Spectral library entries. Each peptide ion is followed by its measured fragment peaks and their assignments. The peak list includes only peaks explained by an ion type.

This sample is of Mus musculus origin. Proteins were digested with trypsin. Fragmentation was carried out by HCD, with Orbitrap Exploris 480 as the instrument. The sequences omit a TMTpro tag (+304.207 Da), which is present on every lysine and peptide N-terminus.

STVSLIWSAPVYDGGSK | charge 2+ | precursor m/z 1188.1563
136.075=23.5 = immonium Y
159.091=10.1 = immonium W
305.213=50.6 = cleaved tag
392.245=22.9 = b1
451.318=100.0 = y1
493.293=23.5 = b2
538.349=20.7 = y2
564.367=8.4 = a3
592.360=27.3 = b3
595.372=8.8 = y3
652.393=55.3 = y4
661.386=10.1 = b4-18
679.392=37.6 = b4
764.482=9.8 = a5
767.419=17.9 = y5
774.465=14.6 = b5-18
792.476=58.6 = b5
905.562=54.5 = b6
930.480=12.0 = y6
1091.639=8.8 = b7
1126.604=44.5 = y8
1197.643=12.5 = y9
1198.644=13.6 = y9 isotope
1231.702=13.7 = b9-18
1284.680=9.4 = y10
1285.675=14.3 = y10 isotope
Certainty: 99%

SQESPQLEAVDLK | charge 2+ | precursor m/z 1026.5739
226.118=17.2 = int(PQ)
305.213=40.4 = cleaved tag
392.245=43.7 = b1
451.318=79.7 = y1
492.308=10.1 = a2
502.292=10.2 = b2-18
520.304=29.0 = b2
539.280=11.7 = int(PQLEA)
564.402=88.3 = y2
621.349=13.2 = a3
649.345=79.3 = b3
679.428=62.5 = y3
708.382=14.3 = a4
736.376=100.0 = b4
778.495=26.2 = y4
849.532=24.8 = y5
933.493=10.1 = a6
934.497=11.5 = a6 isotope
961.487=30.9 = b6
962.490=36.8 = b6 isotope
978.574=18.0 = y6
979.577=20.3 = y6 isotope
1074.571=15.1 = b7
1091.658=10.6 = y7
1092.662=11.7 = y7 isotope
1203.611=26.6 = b8
1274.652=19.2 = b9
1275.650=24.9 = b9 isotope
1316.773=20.5 = y9
1488.749=15.5 = b11
Certainty: 99%

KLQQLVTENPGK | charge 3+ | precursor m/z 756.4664
303.200=9.1 = y3(2+)
305.213=34.8 = cleaved tag
369.261=8.8 = b1(2+)
451.318=64.8 = y1
489.832=17.9 = b3(2+)
508.340=25.5 = y2
553.861=63.6 = b4(2+)
605.392=100.0 = y3
610.403=50.5 = b5(2+)
659.936=31.0 = b6(2+)
710.461=12.1 = b7(2+)
719.437=28.4 = y4
737.513=11.1 = b1
774.981=8.2 = b8(2+)
832.005=8.8 = b9(2+)
949.526=23.5 = y6
1106.718=11.2 = b4
1219.798=7.7 = b5
Certainty: 99%

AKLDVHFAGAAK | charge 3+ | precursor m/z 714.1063
451.318=37.8 = y1
518.833=90.6 = b4(2+)
522.355=18.5 = y2
568.368=31.1 = b5(2+)
636.899=100.0 = b6(2+)
650.414=42.0 = y4
721.450=51.5 = y5
774.462=19.6 = b9(2+)
868.517=61.8 = y6
1005.578=25.7 = y7
1036.664=48.9 = b4
1135.740=19.3 = b5
Certainty: 99%

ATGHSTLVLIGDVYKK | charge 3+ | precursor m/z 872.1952
305.213=28.0 = cleaved tag
336.192=20.1 = b4(2+)
370.703=20.3 = b5-18(2+)
376.250=37.9 = b1
379.708=21.1 = b5(2+)
421.227=100.0 = b6-18(2+)
430.232=65.3 = b6(2+)
451.318=62.9 = y1
477.298=18.3 = b2
477.768=66.6 = b7-18(2+)
486.774=63.2 = b7(2+)
534.318=32.4 = b3
536.308=76.9 = b8(2+)
573.379=20.7 = y4(2+)
592.849=26.6 = b9(2+)
643.385=17.1 = a4
659.402=14.1 = y6(2+)
671.376=38.6 = b4
715.945=13.2 = y7(2+)
730.415=8.0 = a5
758.411=20.2 = b5
772.485=8.3 = y8(2+)
841.447=10.3 = b6-18
859.456=27.0 = b6
883.619=25.9 = y2
944.546=18.1 = a7
954.530=14.5 = b7-18
972.540=37.5 = b7
972.601=7.8 = y12(2+)
1043.614=7.8 = a8
1046.684=23.2 = y3
1071.607=48.1 = b8
1145.752=17.8 = y4
1184.693=30.7 = b9
1260.782=12.5 = y5
1297.772=18.9 = b10
1317.800=68.2 = y6
1430.884=19.6 = y7
1469.824=14.6 = b12
1543.963=21.2 = y8
1643.039=13.9 = y9
Certainty: 99%